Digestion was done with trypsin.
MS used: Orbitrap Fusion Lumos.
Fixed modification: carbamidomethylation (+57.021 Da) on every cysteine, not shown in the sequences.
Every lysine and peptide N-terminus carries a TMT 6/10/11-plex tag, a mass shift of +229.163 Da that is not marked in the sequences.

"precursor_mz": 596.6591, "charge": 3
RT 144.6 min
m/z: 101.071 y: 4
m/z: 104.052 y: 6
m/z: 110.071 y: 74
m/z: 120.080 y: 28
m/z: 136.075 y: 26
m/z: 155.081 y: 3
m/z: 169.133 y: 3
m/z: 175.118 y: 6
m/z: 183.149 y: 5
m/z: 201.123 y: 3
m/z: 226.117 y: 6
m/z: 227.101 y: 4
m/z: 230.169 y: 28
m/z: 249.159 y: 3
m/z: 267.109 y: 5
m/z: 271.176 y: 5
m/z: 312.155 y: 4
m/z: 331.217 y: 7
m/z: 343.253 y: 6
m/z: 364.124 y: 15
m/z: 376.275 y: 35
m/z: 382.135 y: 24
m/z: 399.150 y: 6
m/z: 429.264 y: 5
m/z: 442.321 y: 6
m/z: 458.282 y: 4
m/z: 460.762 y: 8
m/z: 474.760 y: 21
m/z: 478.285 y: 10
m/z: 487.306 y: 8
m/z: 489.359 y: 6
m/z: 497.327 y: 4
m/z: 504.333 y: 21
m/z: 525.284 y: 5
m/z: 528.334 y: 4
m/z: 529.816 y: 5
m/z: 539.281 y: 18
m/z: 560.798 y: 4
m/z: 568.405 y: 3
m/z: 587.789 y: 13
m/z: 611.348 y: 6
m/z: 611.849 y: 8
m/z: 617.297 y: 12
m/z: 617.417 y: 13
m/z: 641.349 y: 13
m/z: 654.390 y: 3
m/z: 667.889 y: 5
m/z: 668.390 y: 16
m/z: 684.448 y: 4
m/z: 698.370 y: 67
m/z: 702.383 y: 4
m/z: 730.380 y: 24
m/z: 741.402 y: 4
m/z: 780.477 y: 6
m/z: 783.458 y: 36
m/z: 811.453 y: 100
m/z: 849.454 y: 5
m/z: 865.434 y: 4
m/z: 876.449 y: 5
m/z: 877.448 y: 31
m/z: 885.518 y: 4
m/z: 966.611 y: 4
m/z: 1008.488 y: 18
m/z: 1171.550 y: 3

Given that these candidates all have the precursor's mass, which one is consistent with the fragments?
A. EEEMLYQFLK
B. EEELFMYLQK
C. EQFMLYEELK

Select B (EEELFMYLQK). Number of matched b and y ions: 3 for A, 9 for B and 2 for C.

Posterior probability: 99%
Fragment ions: y1 (376.275) | b5 (877.448) | imm F (120.080) | whole tag (230.169) | imm Y (136.075) | b4 (730.380) | y2 (504.333) | b6 (1008.488) | y3 (617.417) | b3 (617.297) | y2-NH3 (487.306) | a1 (331.217) | y4 (780.477) | imm M (104.052) | a5 (849.454) | a4 (702.383) | imm Q (101.071) | b7 (1171.550)